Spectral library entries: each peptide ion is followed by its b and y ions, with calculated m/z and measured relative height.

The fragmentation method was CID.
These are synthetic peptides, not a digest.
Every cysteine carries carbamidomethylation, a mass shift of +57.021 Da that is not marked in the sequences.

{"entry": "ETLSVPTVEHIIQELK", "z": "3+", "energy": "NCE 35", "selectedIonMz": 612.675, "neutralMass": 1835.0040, "Mz": [195.123, 231.098, 259.153, 260.197, 344.182, 372.237, 389.239, 431.214, 440.766, 505.287, 517.298, 530.282, 547.280, 554.822, 603.822, 605.346, 630.382, 653.872, 660.364, 703.406, 724.393, 743.466, 746.922, 788.914, 803.464, 845.457, 853.988, 880.525, 956.494, 1009.568, 1093.552, 1108.636], "relInt": [1, 1, 1, 1, 1, 1, 1, 1, 1, 1, 1, 1, 1, 1, 1, 1, 1, 100, 1, 12, 1, 1, 17, 1, 6, 1, 1, 1, 1, 1, 1, 1], "assignment": ["y3++", "b2", "y4++", "y2", "b3", "y6++", "y3", "b4", "y7++", "y8++", "y4", "b5", "b10++", "y9++", "b11++", "y10++", "y5", "y11++", "b12++", "y12++", "b13++", "y6", "y13++", "b14++", "y14++", "b15++", "y15++", "y7", "b9", "y8", "b10", "y9"]}

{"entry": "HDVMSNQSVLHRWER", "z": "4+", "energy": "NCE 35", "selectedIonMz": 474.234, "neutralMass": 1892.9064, "Mz": [175.119, 216.119, 242.105, 253.093, 261.805, 285.621, 299.500, 304.162, 323.675, 332.523, 342.642, 352.162, 361.533, 392.204, 404.220, 406.671, 416.865, 442.234, 448.746, 450.187, 468.898, 471.244, 483.202, 498.280, 530.925, 541.796, 556.264, 570.234, 586.290, 605.826, 624.793, 646.342, 662.847, 684.277, 706.363, 771.883, 783.401, 812.336, 821.418, 860.405, 896.485, 899.368, 998.436], "relInt": [7, 2, 6, 5, 3, 2, 2, 2, 3, 9, 11, 12, 8, 9, 12, 8, 9, 24, 33, 11, 31, 1, 25, 38, 2, 100, 3, 21, 6, 50, 8, 9, 10, 6, 10, 2, 1, 1, 1, 1, 1, 1, 1], "assignment": ["y1", "y4+++", "b4++", "b2", "y5+++", "b5++", "y6+++", "y2", "y4++", "y7+++", "b6++", "b3", "y8+++", "y5++", "y9+++", "b7++", "b11+++", "y10+++", "y6++", "b8++", "b12+++", "y11+++", "b4", "y7++", "b13+++", "y8++", "b10++", "b5", "y14+++", "y9++", "b11++", "y4", "y10++", "b6", "y11++", "y12++", "y5", "b7", "y13++", "b14++", "y6", "b8", "b9"]}

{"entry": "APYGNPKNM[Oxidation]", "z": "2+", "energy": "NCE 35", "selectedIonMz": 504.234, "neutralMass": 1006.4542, "Mz": [166.053, 169.097, 253.126, 280.096, 310.147, 332.160, 364.690, 389.182, 408.191, 420.189, 421.711, 468.716, 503.225, 600.278, 619.287, 676.308, 728.373, 839.372, 842.416, 936.424], "relInt": [6, 7, 1, 14, 1, 9, 1, 9, 5, 21, 3, 100, 1, 1, 13, 35, 14, 33, 6, 1], "assignment": ["y1", "b2", "y4++", "y2", "y5++", "b3", "b7++", "b4", "y3", "y7++", "b8++", "y8++", "b5", "b6", "y5", "y6", "b7", "y7", "b8", "y8"]}

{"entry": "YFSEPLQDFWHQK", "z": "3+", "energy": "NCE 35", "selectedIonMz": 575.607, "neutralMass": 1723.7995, "Mz": [275.171, 299.658, 311.139, 373.193, 398.171, 412.230, 430.706, 494.735, 527.214, 551.277, 598.310, 599.804, 624.266, 664.325, 707.841, 725.825, 737.350, 745.378, 781.375, 789.854, 860.405, 865.409, 980.436, 988.464, 1101.548, 1127.504, 1198.600, 1313.584, 1327.643], "relInt": [1, 1, 11, 1, 1, 1, 1, 1, 1, 1, 1, 14, 1, 2, 100, 1, 1, 1, 9, 1, 1, 1, 1, 1, 1, 1, 1, 1, 1], "assignment": ["y2", "y4++", "b2", "y5++", "b3", "y3", "y6++", "y7++", "b4", "y8++", "y4", "y9++", "b5", "y10++", "y11++", "b11++", "b6", "y5", "y12++", "b12++", "y6", "b7", "b8", "y7", "y8", "b9", "y9", "b10", "y10"]}

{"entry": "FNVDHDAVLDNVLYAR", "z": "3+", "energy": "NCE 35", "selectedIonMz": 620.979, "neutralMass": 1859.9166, "Mz": [175.119, 205.113, 246.156, 262.119, 307.140, 311.190, 361.187, 368.211, 400.172, 409.219, 425.725, 449.706, 476.214, 482.267, 506.248, 522.303, 531.801, 563.762, 567.319, 621.372, 670.318, 726.859, 735.415, 750.876, 799.337, 800.410, 808.391, 843.910, 850.442, 857.431, 898.405, 963.526, 1011.489, 1062.594, 1126.516, 1240.559, 1339.628], "relInt": [1, 1, 5, 2, 1, 1, 1, 2, 2, 38, 3, 4, 1, 10, 12, 92, 2, 12, 1, 1, 100, 33, 9, 3, 2, 7, 8, 2, 12, 1, 10, 3, 4, 1, 2, 2, 1], "assignment": ["y1", "y3++", "y2", "b2", "b5++", "y5++", "b3", "y6++", "b7++", "y3", "y7++", "b8++", "b4", "y8++", "b9++", "y4", "y9++", "b10++", "y10++", "y5", "b12++", "b13++", "y6", "y13++", "b7", "y14++", "b14++", "b15++", "y7", "y15++", "b8", "y8", "b9", "y9", "b10", "b11", "b12"]}

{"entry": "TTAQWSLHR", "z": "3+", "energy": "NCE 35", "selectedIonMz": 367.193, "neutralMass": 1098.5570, "Mz": [175.119, 203.103, 213.135, 256.651, 274.140, 312.178, 349.690, 402.198, 413.720, 425.262, 449.238, 463.230, 499.762, 512.294, 588.278, 675.310, 698.373, 788.394, 826.432], "relInt": [7, 10, 1, 2, 1, 2, 3, 1, 4, 3, 100, 1, 10, 2, 1, 1, 2, 1, 1], "assignment": ["y1", "b2", "y3++", "y4++", "b3", "y2", "y5++", "b4", "y6++", "y3", "y7++", "b8++", "y8++", "y4", "b5", "b6", "y5", "b7", "y6"]}

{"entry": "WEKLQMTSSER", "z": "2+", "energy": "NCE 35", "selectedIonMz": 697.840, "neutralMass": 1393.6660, "Mz": [290.140, 304.162, 316.129, 343.187, 391.194, 419.690, 444.224, 459.231, 476.232, 478.226, 540.279, 546.263, 557.308, 579.273, 604.801, 610.784, 685.367, 710.314, 816.407, 838.372, 917.455, 951.456, 1004.487, 1079.551, 1091.519, 1208.594, 1220.562], "relInt": [1, 1, 9, 1, 4, 1, 6, 1, 2, 14, 100, 7, 31, 24, 14, 5, 10, 38, 8, 65, 6, 63, 3, 20, 2, 2, 8], "assignment": ["y5++", "y2", "b2", "b5++", "y3", "y7++", "b3", "b7++", "y8++", "y4", "y9++", "b9++", "b4", "y5", "y10++", "b10++", "b5", "y6", "b6", "y7", "b7", "y8", "b8", "y9", "b9", "y10", "b10"]}

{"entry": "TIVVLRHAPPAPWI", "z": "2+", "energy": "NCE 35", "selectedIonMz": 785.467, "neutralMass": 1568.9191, "Mz": [314.207, 318.181, 410.264, 413.276, 415.234, 445.782, 486.271, 494.309, 522.791, 526.360, 542.835, 578.353, 579.333, 583.324, 626.880, 628.867, 678.401, 680.377, 682.461, 719.919, 734.943, 751.414, 819.520, 888.473, 890.557, 987.610, 1044.574, 1084.663, 1155.700, 1157.658, 1256.726, 1355.795], "relInt": [1, 1, 1, 1, 11, 1, 1, 1, 1, 1, 1, 5, 2, 5, 2, 3, 4, 94, 7, 15, 1, 5, 6, 4, 100, 5, 5, 1, 31, 4, 2, 1], "assignment": ["b3", "y2", "b7++", "b4", "y3", "b8++", "y4", "b9++", "y9++", "b5", "b10++", "b11++", "y10++", "y5", "b12++", "y11++", "y12++", "y6", "b6", "b13++", "y13++", "y7", "b7", "y8", "b8", "b9", "y9", "b10", "b11", "y10", "y11", "y12"]}